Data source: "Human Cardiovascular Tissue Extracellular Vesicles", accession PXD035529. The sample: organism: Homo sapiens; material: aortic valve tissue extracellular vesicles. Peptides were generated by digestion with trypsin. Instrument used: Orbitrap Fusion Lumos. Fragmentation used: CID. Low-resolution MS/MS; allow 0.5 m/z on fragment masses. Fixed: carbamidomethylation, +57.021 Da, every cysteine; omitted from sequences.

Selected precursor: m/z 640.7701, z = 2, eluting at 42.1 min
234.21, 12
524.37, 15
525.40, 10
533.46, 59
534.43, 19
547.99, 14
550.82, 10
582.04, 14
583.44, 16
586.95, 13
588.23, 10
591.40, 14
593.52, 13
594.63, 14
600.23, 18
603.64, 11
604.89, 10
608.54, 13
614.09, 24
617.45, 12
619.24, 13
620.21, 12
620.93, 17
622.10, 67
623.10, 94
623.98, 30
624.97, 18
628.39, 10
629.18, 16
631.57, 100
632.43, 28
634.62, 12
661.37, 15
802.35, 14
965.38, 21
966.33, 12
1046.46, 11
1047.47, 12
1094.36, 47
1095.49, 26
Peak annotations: 524.37 -> y(4), 802.35 -> y(6) +DY, 965.38 -> y(7) +Y, 1094.36 -> y(8) +E, 547.99 -> y(8)^2, 631.57 -> parent-H2O^2, 966.33 -> y(7)+i, 1095.49 -> y(8)+i
Putative IDs:
1. SVEYDYFDDK (confidence 99%)
Modified residues: none; Formula: C58H77N11O22; Theoretical neutral mass: 1279.5245 Da; Error: +0.9 ppm; Intensity explained: 28%; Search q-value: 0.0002; From protein: Phage tail protein (NCTC503_02173, A0A4U9RQC9); Position in protein: 57-66; Measured neutral mass: 1279.526 Da; Residues whose order the peaks leave open: S1-V2, D5-Y6, F7-K10